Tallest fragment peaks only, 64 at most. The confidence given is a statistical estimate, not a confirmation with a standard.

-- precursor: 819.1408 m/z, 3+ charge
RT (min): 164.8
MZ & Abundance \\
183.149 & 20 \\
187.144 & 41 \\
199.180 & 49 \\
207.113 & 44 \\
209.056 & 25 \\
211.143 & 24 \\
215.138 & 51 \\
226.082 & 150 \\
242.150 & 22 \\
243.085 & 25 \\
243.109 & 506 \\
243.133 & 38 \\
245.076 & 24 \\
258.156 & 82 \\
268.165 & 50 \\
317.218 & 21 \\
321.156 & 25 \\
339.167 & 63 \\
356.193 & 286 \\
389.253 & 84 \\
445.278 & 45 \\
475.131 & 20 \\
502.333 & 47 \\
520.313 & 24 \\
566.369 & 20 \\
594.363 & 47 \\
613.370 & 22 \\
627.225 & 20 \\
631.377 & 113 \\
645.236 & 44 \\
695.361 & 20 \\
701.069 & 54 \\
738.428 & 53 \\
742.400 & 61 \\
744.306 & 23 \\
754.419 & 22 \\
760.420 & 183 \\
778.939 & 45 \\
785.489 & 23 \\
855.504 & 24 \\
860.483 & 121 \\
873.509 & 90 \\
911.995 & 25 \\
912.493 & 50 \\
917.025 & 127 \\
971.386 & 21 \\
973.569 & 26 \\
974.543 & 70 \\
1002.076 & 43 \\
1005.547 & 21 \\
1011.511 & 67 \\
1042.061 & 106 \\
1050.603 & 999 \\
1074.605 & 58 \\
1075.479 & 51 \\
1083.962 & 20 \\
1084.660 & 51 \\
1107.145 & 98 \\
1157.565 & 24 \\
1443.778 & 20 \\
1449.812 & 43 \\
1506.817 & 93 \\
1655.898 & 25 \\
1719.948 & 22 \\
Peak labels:
y_3	317.218
y_4	445.278
y_7	785.489
y_13	1449.812
y_17	1719.948
y_17²⁺	860.483
y_18²⁺	917.025
y_19²⁺	973.569
y_20²⁺	1002.076
y_21²⁺	1050.603
y_22²⁺	1107.145
y_22³⁺	738.428
b_2	243.109
b_3	356.193
b_2-NH3	226.082
b_3-NH3	339.167
int LP-CO	183.149
int LP	211.143
int QL	242.150
int LPG	268.165
Proposed peptide: NQLPGILGGVGPMHSLVQLVQGLK
Probability: 99%
Mods: none | Monoisotopic mass: 2454.3781 Da | Neutral mass: 2454.401 Da | Order not fixed by the main ion series: N1-Q2, G8-G11, P12-V17, Q18-V20, G22-K24

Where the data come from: Source organism: Homo sapiens. Conditions of this sample: run type: fraction series; material: cell lysate tryptic digest; method: 2D SCX-RP UHPLC-MS/MS, long gradients; fraction: SCX 500 mM salt step. Proteins were digested with trypsin. Precursors were fragmented using HCD.